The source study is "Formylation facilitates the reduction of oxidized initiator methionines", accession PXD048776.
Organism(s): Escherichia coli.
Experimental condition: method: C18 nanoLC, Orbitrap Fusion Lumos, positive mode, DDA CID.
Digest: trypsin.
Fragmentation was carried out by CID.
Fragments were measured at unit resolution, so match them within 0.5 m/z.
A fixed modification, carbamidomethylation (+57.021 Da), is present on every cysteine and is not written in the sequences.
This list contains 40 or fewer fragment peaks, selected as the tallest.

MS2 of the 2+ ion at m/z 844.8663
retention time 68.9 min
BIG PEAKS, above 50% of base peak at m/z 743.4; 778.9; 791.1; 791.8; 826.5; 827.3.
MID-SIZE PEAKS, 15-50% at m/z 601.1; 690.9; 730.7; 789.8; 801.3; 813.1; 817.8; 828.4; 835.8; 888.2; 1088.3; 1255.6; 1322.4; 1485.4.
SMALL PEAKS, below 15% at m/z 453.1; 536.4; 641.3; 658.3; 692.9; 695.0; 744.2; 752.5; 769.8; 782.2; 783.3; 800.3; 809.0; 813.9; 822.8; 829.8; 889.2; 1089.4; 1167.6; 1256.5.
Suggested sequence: SGECPPPYTVYAYAN - 85%
Mods: only the fixed ones | Calculated monoisotopic mass: 1687.7188 Da | Error: -0.5 ppm | Bond coverage: 5 of 14 | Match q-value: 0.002 | Protein match: Glucose-1-phosphatase (agp, P19926) | Location: 98-112 | Precursor neutral mass: 1687.718 Da | Cleavage: one end was not made by the enzyme
Peaks accounted for:
y5	601.1
y7 +TV	801.3
y11	1255.6
b8	888.2
b10 +TV	1088.3
b12 +YA	1322.4
b13 +Y	1485.4
p-H2O 2+	835.8
b8 isotope	889.2
b10 isotope	1089.4
y11 isotope	1256.5